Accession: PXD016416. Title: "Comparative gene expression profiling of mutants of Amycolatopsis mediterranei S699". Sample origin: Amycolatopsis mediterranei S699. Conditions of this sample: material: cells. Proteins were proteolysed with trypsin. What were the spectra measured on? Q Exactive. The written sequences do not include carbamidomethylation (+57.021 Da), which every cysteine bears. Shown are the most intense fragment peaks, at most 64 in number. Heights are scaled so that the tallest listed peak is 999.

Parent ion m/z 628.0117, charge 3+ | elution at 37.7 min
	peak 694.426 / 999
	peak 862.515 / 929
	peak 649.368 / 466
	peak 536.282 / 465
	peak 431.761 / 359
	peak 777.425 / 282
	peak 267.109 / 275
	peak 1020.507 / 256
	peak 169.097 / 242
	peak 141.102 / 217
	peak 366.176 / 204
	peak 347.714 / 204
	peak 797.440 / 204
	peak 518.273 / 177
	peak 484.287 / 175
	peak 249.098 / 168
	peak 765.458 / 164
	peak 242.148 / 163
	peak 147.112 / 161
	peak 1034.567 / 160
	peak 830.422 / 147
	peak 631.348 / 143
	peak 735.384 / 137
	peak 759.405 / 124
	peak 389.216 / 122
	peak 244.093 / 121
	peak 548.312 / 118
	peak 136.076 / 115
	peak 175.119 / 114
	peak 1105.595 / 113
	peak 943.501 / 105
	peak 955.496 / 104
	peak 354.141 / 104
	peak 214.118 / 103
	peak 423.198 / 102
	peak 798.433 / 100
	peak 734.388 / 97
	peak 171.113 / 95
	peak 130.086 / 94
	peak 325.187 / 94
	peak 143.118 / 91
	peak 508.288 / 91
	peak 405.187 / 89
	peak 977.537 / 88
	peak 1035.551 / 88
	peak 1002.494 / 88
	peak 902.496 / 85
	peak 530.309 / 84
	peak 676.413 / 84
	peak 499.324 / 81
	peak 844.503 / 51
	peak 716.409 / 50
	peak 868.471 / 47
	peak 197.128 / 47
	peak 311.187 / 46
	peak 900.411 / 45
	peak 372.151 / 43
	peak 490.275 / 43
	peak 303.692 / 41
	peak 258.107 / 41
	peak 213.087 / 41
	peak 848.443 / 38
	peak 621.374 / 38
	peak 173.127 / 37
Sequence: EHVGLLQAGDPAPLHTVK
Assignment confidence: secure, 99%
Modifications: none | Monoisotopic mass: 1881.0108 Da | Cleavages seen: 13 of 17 | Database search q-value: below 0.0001 | Precursor neutral mass: 1881.013 Da | Order not fixed by the main ion series: E1-H2, P13-L14, H15-V17
Annotation:
	peak 694.426 / 999 <y6>
	peak 862.515 / 929 <y8>
	peak 649.368 / 466 <b6>
	peak 536.282 / 465 <b5>
	peak 431.761 / 359 <y8++>
	peak 777.425 / 282 <b7>
	peak 267.109 / 275 <b2>
	peak 1020.507 / 256 <b10>
	peak 169.097 / 242 <internal PA>
	peak 141.102 / 217 <internal PA-CO>
	peak 366.176 / 204 <b3>
	peak 347.714 / 204 <y6++>
	peak 797.440 / 204 <?>
	peak 518.273 / 177 <b5-H2O>
	peak 484.287 / 175 <y4>
	peak 249.098 / 168 <b2-H2O>
	peak 765.458 / 164 <y7>
	peak 242.148 / 163 <internal LQ>
	peak 147.112 / 161 <y1>
	peak 1034.567 / 160 <y10>
	peak 830.422 / 147 <?>
	peak 631.348 / 143 <b6-H2O>
	peak 735.384 / 137 <?>
	peak 759.405 / 124 <b7-H2O>
	peak 389.216 / 122 <b7++>
	peak 244.093 / 121 <internal AGD>
	peak 548.312 / 118 <?>
	peak 136.076 / 115 <?>
	peak 175.119 / 114 <?>
	peak 1105.595 / 113 <y11>
	peak 943.501 / 105 <?>
	peak 955.496 / 104 <?>
	peak 354.141 / 104 <?>
	peak 214.118 / 103 <?>
	peak 423.198 / 102 <b4>
	peak 798.433 / 100 <?>
	peak 734.388 / 97 <?>
	peak 171.113 / 95 <internal GL>
	peak 130.086 / 94 <y1-NH3>
	peak 325.187 / 94 <b6++>
	peak 143.118 / 91 <internal GL-CO>
	peak 508.288 / 91 <a5>
	peak 405.187 / 89 <b4-H2O>
	peak 977.537 / 88 <y9>
	peak 1035.551 / 88 <?>
	peak 1002.494 / 88 <b10-H2O>
	peak 902.496 / 85 <?>
	peak 530.309 / 84 <?>
	peak 676.413 / 84 <y6-H2O>
	peak 499.324 / 81 <?>
	peak 844.503 / 51 <y8-H2O>
	peak 716.409 / 50 <?>
	peak 868.471 / 47 <b17++>
	peak 197.128 / 47 <?>
	peak 311.187 / 46 <?>
	peak 900.411 / 45 <?>
	peak 372.151 / 43 <internal QAGD>
	peak 490.275 / 43 <?>
	peak 303.692 / 41 <?>
	peak 258.107 / 41 <?>
	peak 213.087 / 41 <internal DP>
	peak 848.443 / 38 <?>
	peak 621.374 / 38 <a6>
	peak 173.127 / 37 <?>